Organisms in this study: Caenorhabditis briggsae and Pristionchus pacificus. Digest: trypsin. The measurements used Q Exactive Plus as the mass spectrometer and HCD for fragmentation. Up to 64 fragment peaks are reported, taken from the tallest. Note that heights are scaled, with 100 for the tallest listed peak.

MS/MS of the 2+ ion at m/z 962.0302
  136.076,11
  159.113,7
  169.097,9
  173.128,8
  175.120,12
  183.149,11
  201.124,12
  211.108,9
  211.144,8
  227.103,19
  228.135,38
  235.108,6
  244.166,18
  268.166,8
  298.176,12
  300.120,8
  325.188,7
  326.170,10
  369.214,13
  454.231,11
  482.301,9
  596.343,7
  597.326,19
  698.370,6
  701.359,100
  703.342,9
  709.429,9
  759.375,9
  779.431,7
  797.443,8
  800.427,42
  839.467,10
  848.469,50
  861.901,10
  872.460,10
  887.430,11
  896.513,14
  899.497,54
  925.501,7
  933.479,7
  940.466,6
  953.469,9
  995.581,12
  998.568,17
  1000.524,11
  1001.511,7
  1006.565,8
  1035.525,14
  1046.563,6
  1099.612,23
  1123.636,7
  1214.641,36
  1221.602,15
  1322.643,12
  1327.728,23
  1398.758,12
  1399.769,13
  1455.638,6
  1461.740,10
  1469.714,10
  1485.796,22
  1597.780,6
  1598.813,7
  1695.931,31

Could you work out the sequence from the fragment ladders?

The precursor is at m/z 962.0302, its charge is 2+, and its neutral mass is 1922.046 Da.

The y-ion series, read from the C-terminus, with a start of 19.018 (water plus a proton):
y1 175.120: +156.102 = R
y 701.359: +526.239 = a gap, not read here
y 800.427: +99.068 = V
y 899.497: +99.070 = V
y 998.568: +99.071 = V
y 1099.612: +101.044 = T
y 1214.641: +115.029 = D
y 1327.728: +113.087 = L/I
y 1398.758: +71.030 = A
y 1485.796: +87.038 = S
y 1695.931: +210.135 = a gap that could be L/I + P
From the last y ion up to MH+: 227.12 = a gap that could be A + R, or L/I + N, or Q + V

b series read N-terminus first; origin at a proton (1.007):
b2 228.135: +227.128 = a gap that could be A + R, or L/I + N, or Q + V
b3 325.188: +97.053 = P
b 596.343: +271.155 = a gap, not read here
b 709.429: +113.086 = L/I
b 925.501: +216.072 = a gap that could be D + T, or E + S
b 1123.636: +198.135 = maybe V + V

Across the two ladders, b 325.188 to the complement of y 1485.796: 113.08 = L/I

So far the sequence reads [227.128 Da]PLSALDTVVV[526.239 Da]R, with masses in place of the unread parts. Read L as L or I.

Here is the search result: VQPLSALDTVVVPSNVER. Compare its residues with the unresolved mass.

227.128 Da is VQ, whose residues add up to 227.127.
526.239 Da is PSNVE, whose residues add up to 526.239.
Peptide mass: 1922.047 Da (calculated).

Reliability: confident
Assigned peaks:
internal LS-CO 173.13
y1 175.12
internal PL-CO 183.15
internal LS 201.12
b2-NH3 211.11
internal PL 211.14
b2 228.14
internal PLS 298.18
b3 325.19
internal PLSA 369.21
internal PLSAL 482.30
b6 596.34
internal PLSALD 597.33
y6 701.36
b7 709.43
y7 800.43
y16-H2O(2+) 839.47
y16(2+) 848.47
y8 899.50
b9 925.50
y9 998.57
b10-H2O 1006.57
y10 1099.61
b11 1123.64
y11 1214.64
y12 1327.73
y13 1398.76
y13 13C 1399.77
y14 1485.80
y16 1695.93